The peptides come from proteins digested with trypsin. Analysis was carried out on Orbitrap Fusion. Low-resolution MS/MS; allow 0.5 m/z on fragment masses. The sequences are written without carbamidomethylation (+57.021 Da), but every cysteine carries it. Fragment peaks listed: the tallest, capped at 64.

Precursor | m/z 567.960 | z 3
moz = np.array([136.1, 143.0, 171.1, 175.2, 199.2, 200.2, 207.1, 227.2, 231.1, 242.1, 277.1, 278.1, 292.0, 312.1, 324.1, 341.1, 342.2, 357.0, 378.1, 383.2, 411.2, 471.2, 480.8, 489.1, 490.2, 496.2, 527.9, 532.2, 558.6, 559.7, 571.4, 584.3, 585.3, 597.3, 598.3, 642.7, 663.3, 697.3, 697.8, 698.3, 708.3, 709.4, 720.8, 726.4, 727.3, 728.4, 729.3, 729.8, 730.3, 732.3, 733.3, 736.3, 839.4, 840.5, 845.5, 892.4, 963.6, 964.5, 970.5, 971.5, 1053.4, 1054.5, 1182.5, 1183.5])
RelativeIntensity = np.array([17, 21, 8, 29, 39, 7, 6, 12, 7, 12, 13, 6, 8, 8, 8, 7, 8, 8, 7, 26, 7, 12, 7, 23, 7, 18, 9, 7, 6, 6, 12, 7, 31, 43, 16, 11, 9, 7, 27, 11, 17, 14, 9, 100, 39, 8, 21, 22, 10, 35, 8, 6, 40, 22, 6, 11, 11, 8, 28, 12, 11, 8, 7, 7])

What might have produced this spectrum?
{"ILQTEM[Oxidation]MIETLAHR": "highly likely", "ILQTEMM[Oxidation]IETLAHR": "less likely"}

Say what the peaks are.
175.2 y1; 312.1 y2; 383.2 y3; 496.2 y4; 597.3 y5; 726.4 y6; 839.4 y7; 970.5 y8; 227.2 b2; 585.3 b5; 732.3 b6; 489.1 b8(2+); 708.3 y6-H2O; 411.2 y7-H2O(2+); 729.3 y12-H2O(2+); 199.2 a2; 598.3 y5+i; 727.3 y6+i; 733.3 b6+i; 840.5 y7+i; 971.5 y8+i

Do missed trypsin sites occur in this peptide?
Missed cleavages: none.

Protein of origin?
Global nitrogen regulator (ntcA, Q93DR1), residues 130 to 143 (shared; other genes: 1).

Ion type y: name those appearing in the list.
y1, y2, y3, y4, y5, y6, y7 and y8.